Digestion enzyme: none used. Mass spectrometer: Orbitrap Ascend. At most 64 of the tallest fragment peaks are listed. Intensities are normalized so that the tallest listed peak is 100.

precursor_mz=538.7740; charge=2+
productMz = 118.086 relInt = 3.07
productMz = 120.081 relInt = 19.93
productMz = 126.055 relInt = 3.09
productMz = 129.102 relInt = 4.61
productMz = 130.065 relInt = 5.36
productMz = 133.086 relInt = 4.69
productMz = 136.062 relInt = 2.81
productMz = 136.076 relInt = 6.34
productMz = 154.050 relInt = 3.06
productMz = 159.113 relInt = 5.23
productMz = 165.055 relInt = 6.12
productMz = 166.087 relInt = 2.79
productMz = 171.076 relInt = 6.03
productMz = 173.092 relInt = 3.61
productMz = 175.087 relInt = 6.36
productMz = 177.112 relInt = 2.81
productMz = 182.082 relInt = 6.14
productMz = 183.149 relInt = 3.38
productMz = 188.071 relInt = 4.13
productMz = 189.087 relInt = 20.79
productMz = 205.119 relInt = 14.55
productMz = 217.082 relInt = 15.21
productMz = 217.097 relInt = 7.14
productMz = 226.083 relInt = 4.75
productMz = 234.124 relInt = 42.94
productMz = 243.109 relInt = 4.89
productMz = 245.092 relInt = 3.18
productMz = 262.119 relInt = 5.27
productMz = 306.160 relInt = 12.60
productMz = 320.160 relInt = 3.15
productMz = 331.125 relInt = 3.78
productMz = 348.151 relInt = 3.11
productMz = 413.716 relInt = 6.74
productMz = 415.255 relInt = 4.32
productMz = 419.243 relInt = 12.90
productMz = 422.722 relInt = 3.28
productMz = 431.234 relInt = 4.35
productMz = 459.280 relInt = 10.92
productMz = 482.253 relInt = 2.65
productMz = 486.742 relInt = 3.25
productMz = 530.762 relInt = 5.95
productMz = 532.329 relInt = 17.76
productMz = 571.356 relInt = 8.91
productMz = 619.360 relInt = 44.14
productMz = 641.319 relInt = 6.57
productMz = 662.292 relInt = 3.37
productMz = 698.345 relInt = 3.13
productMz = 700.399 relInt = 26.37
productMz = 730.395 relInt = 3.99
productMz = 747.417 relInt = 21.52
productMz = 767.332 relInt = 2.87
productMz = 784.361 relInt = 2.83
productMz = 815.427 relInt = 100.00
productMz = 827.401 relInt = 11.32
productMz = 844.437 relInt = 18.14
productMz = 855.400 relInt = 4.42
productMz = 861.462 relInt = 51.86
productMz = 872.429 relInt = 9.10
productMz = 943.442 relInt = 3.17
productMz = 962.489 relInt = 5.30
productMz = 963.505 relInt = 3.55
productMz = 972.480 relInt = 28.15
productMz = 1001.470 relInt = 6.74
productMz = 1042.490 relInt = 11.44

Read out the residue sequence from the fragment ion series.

Precursor m/z 538.7740, charge 2+, neutral mass 1075.533 Da.

With water plus a proton (19.018) as the starting point, the y ladder from the C-terminus reads:
y1 118.086: +99.068 = V
y2 205.119: +87.033 = S
y4 415.255: +210.136 = a gap consistent with L/I + P
y5 571.356: +156.101 = R
y6 700.399: +129.043 = E
y7 815.427: +115.028 = D
y8 962.489: +147.062 = F
Last y ion to MH+: 114.05 = N

The b series is read from the N-terminus and starts from a proton (1.007):
b2 262.119: +261.112 = a gap consistent with F + N
b(n) 662.292: +400.173 = residues not identified by this step
b(n) 872.429: +210.137 = a gap consistent with L/I + P
MH+ minus water minus the last b ion: 186.10 = a gap consistent with S + V

The steps fix NFDER[210.137 Da]SV, where a mass stands for residues that they leave open.

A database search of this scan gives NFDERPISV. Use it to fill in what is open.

210.137: PI, 210.137 by calculation
The peptide's calculated mass is 1075.530 Da.

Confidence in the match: 99%
Peak assignments: 118.086 y1+; 120.081 Imm-F; 205.119 y2+; 234.124 a2+; 245.092 b2-NH3+; 262.119 b2+; 415.255 y4+; 571.356 y5+; 662.292 b5+; 700.399 y6+; 815.427 y7+; 844.437 a7+; 855.400 b7-NH3+; 872.429 b7+; 962.489 y8+
Looks chimeric with: SENQSLLRM [z=2] - 217.082 b2+; 306.160 y2+; 331.125 b3+; 419.243 y3+; 532.329 y4+; 619.360 y5+; 747.417 y6+; 861.462 y7+